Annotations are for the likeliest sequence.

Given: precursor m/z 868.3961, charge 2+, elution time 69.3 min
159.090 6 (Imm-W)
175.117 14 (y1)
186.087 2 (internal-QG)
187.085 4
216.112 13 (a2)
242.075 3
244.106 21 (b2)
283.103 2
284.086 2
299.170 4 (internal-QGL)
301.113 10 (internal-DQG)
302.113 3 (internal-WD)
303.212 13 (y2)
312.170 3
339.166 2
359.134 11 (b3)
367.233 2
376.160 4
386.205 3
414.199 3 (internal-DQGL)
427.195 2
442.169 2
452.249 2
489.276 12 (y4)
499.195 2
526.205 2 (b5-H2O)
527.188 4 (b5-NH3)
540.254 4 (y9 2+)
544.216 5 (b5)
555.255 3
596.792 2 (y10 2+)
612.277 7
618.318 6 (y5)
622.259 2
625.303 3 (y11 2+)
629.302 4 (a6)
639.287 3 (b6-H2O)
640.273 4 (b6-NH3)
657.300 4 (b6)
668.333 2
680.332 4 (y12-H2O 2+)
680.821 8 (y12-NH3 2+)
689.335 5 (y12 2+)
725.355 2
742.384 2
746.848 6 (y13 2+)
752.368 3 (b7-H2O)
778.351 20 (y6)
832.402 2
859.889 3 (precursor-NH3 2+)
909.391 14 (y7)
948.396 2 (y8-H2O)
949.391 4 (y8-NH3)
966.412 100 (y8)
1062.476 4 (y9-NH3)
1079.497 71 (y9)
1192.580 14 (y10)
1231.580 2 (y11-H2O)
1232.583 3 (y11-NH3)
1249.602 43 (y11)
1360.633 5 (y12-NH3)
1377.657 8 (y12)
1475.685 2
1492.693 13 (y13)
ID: GWDQGLLGMC(+57.02)EGEKR (almost certain)
Monoisotopic mass: 1734.7818 Da | Error: -2.4 ppm | Matched intensity: 90% | Bonds covered: 12 of 14 | Stretches of unproven order: G1-W2, G12-E13

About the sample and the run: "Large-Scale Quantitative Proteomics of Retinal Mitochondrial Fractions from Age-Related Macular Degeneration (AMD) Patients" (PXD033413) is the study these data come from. Sample: Homo sapiens. Recorded for this sample: material: retinal pigment epithelium, organelle-enriched fraction; clinical group: no AMD (Minnesota Grading System stage 1). The peptides come from proteins digested with trypsin. Instrument: Orbitrap Fusion Lumos.